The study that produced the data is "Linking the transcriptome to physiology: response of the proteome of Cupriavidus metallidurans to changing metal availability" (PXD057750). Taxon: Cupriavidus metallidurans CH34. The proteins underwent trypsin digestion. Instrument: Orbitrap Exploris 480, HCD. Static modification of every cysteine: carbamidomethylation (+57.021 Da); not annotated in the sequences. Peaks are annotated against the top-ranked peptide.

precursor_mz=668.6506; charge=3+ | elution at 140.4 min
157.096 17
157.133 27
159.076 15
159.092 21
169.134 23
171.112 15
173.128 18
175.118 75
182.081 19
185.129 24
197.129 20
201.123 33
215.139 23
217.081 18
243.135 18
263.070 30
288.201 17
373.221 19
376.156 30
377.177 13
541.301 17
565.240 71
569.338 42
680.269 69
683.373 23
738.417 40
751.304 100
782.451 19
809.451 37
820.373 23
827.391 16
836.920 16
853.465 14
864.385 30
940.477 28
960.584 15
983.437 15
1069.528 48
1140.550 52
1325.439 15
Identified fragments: {"157.13": "int. AI-CO", "175.12": "y1", "185.13": "int. AI", "215.14": "int. EI-CO", "217.08": "b2", "243.14": "int. EI", "376.16": "y7^2+", "377.18": "y3", "565.24": "y5", "680.27": "y6", "738.42": "int. PREILE", "751.30": "y7", "827.39": "b7", "836.92": "y15^2+", "864.39": "y8", "940.48": "b8", "1069.53": "b9", "1140.55": "b10"}
Sequences that fit:
#1 SEDPREILEAIADGMSDR (near certain, 99%)
Formula: C81H134N24O33S
Theoretical neutral mass: 2002.9266 Da
Error: +1.7 ppm
Backbone bonds with an ion: 11 of 17
Protein match: UDP-N-acetylmuramoyl-L-alanyl-D-glutamate--2,6-diaminopimelate ligase (murE, Q1LIM1)
Residues: 435-452